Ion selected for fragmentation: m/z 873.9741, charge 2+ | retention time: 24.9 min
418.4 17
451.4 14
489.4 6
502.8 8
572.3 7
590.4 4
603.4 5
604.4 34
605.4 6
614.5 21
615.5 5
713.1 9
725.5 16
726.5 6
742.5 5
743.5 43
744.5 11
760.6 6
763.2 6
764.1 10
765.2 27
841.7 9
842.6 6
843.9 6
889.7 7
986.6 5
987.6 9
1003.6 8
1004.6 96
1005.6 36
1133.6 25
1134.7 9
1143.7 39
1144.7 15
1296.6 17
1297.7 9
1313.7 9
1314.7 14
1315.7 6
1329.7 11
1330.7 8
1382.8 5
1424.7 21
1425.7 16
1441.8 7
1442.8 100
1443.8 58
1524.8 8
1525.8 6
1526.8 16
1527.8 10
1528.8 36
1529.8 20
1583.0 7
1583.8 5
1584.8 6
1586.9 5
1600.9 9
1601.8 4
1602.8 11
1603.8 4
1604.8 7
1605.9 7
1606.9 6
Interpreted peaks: 451.4 [y(1) +K(itraq8)], 614.5 [y(2) +Y], 743.5 [y(3) +E], 1143.7 [y(6) +RED], 572.3 [y(6)++], 1329.7 [y(8) +AD], 418.4 [b(1) +(itraq8)-I], 489.4 [b(2) +A], 604.4 [b(3) +D], 760.6 [b(4) +R], 889.7 [b(5) +E], 1004.6 [b(6) +D], 502.8 [b(6)++], 1133.6 [b(7) +E], 1296.6 [b(8) +Y], 725.5 [y(3)-H2O], 742.5 [b(4)-H2O], 986.6 [b(6)-H2O], 987.6 [y(5) or b(6)-NH3], 605.4 [b(3) 13C], 615.5 [y(2) 13C], 744.5 [y(3) 13C], 1005.6 [b(6) 13C], 1134.7 [b(7) 13C], 1144.7 [y(6) 13C], 1297.7 [b(8) 13C], 1330.7 [y(8) 13C]
Best match: (itraq8)-IADREDEYK(itraq8), probability 0.99
Modifications: an iTRAQ 8-plex tag on the N-terminus and an iTRAQ 8-plex tag on K9
Theoretical neutral mass: 1745.9409 Da
Precursor mass error: -4.2 ppm
Intensity explained: 49%
Bond coverage: 8 of 8
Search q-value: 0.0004
Precursor neutral mass: 1745.934 Da

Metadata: Derived from Rattus rattus. Recorded for this sample: material: INS-1E insulinoma cells; strain: INS-1E. Digestion of the proteins employed trypsin. Acquisition details: instrument LTQ Orbitrap Velos, fragmentation CID. Fragment tolerance: 0.5 m/z.